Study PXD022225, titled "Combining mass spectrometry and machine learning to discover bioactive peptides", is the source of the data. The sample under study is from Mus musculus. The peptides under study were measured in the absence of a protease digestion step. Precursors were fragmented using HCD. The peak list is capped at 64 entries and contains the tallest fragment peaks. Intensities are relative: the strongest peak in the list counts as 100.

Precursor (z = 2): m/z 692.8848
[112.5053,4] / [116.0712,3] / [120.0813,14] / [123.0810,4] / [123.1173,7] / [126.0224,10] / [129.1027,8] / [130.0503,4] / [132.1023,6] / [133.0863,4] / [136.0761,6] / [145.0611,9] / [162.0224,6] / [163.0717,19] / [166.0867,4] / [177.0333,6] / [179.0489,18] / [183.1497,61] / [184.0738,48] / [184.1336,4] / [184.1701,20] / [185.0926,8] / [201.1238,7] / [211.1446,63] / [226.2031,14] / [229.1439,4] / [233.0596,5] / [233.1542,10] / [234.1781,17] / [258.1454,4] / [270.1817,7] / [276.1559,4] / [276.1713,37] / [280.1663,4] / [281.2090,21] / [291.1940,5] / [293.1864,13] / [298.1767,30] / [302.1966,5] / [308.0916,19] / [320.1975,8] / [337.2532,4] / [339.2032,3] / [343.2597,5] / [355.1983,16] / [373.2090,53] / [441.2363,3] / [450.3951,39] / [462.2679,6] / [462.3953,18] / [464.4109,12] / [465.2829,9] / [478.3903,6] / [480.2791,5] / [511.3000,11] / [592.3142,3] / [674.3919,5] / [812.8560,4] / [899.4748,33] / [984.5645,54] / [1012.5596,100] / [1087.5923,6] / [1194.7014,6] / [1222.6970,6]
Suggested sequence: [Acetyl]-AALGRPFSGLPLSG
Assignment confidence: very strong
Mods: acetylation on the N-terminus
Formula: C63H101N17O18
Calculated mass: 1383.7510 Da
Precursor mass error: +2.9 ppm
Bond coverage: 8 of 13
Peak labels:
[112.5053,4] [unknown] / [116.0712,3] [unknown] / [120.0813,14] [immonium F] / [123.0810,4] [unknown] / [123.1173,7] [unknown] / [126.0224,10] [unknown] / [129.1027,8] [unknown] / [130.0503,4] [unknown] / [132.1023,6] [unknown] / [133.0863,4] [unknown] / [136.0761,6] [unknown] / [145.0611,9] [y(2)-H2O] / [162.0224,6] [unknown] / [163.0717,19] [y(2)] / [166.0867,4] [unknown] / [177.0333,6] [unknown] / [179.0489,18] [unknown] / [183.1497,61] [unknown] / [184.0738,48] [unknown] / [184.1336,4] [unknown] / [184.1701,20] [unknown] / [185.0926,8] [b(2)] / [201.1238,7] [unknown] / [211.1446,63] [unknown] / [226.2031,14] [unknown] / [229.1439,4] [unknown] / [233.0596,5] [unknown] / [233.1542,10] [unknown] / [234.1781,17] [unknown] / [258.1454,4] [y(3)-H2O] / [270.1817,7] [a(3)] / [276.1559,4] [y(3)] / [276.1713,37] [unknown] / [280.1663,4] [b(3)-H2O] / [281.2090,21] [unknown] / [291.1940,5] [unknown] / [293.1864,13] [unknown] / [298.1767,30] [b(3)] / [302.1966,5] [unknown] / [308.0916,19] [unknown] / [320.1975,8] [unknown] / [337.2532,4] [unknown] / [339.2032,3] [unknown] / [343.2597,5] [unknown] / [355.1983,16] [b(4)] / [373.2090,53] [y(4)] / [441.2363,3] [b(9)-H2O++] / [450.3951,39] [unknown] / [462.2679,6] [unknown] / [462.3953,18] [unknown] / [464.4109,12] [unknown] / [465.2829,9] [unknown] / [478.3903,6] [unknown] / [480.2791,5] [unknown] / [511.3000,11] [b(5)] / [592.3142,3] [unknown] / [674.3919,5] [unknown] / [812.8560,4] [unknown] / [899.4748,33] [b(9)] / [984.5645,54] [a(10)] / [1012.5596,100] [b(10)] / [1087.5923,6] [y(11)] / [1194.7014,6] [a(12)] / [1222.6970,6] [b(12)]